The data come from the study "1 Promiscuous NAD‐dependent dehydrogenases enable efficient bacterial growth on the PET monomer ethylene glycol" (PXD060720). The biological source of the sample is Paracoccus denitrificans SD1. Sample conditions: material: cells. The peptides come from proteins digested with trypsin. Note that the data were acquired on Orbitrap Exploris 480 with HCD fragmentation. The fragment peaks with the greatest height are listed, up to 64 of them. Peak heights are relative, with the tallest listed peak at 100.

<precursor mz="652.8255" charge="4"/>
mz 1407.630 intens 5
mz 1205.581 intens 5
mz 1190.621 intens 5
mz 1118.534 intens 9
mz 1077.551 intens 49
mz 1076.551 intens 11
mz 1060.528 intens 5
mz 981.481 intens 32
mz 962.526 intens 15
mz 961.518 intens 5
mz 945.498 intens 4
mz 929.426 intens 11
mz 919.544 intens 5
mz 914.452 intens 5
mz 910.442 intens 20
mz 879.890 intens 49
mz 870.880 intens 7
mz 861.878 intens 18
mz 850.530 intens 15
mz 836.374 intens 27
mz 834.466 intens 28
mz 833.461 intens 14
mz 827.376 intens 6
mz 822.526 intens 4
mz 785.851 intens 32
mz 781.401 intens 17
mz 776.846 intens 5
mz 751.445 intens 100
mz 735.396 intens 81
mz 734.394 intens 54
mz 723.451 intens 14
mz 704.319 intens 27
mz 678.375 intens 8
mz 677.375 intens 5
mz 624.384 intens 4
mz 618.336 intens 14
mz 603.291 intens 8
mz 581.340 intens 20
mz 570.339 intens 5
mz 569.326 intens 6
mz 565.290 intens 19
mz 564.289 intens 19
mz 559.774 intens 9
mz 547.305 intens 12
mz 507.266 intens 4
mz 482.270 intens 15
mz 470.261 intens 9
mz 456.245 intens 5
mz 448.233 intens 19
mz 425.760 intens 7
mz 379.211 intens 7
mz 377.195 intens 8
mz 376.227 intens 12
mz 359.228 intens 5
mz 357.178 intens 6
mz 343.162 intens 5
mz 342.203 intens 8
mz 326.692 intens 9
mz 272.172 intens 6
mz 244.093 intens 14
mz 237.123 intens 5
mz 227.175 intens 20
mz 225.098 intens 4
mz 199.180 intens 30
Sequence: LRPDVAVVSTYSDSHAEYAVAAMR
Confidence: 99%
Mods: none
Explained intensity: 50%
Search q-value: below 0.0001
Taxon: Paracoccus denitrificans
Peak identities: internal-SH at 225.098 | b6^2+ at 326.692 | b7^2+ at 376.227 | y3 at 377.195 | b8^2+ at 425.760 | y4 at 448.233 | b4 at 482.270 | y5 at 547.305 | y10^2+ at 559.774 | b5 at 581.340 | y11^2+ at 603.291 | y6 at 618.336 | y13^2+ at 704.319 | a7 at 723.451 | b7 at 751.445 | y14-H2O^2+ at 776.846 | y7 at 781.401 | y14^2+ at 785.851 | y15-H2O^2+ at 827.376 | y15^2+ at 836.374 | y16-H2O^2+ at 870.880 | y16^2+ at 879.890 | y8 at 910.442 | b17^2+ at 914.452 | y17^2+ at 929.426 | y9 at 981.481 | y10 at 1118.534 | y11 at 1205.581 | y13 at 1407.630
Probably co-isolated: LLDQVGLGQGFR, 2+, precursor 651.86. Ions: b2 at 227.175 | b3 at 342.203 | y3 at 379.211 | b4 at 470.261 | y4 at 507.266 | y5 at 564.289 | b5 at 569.326 | y6 at 677.375 | y7 at 734.394 | y8 at 833.461 | y9 at 961.518 | y10 at 1076.551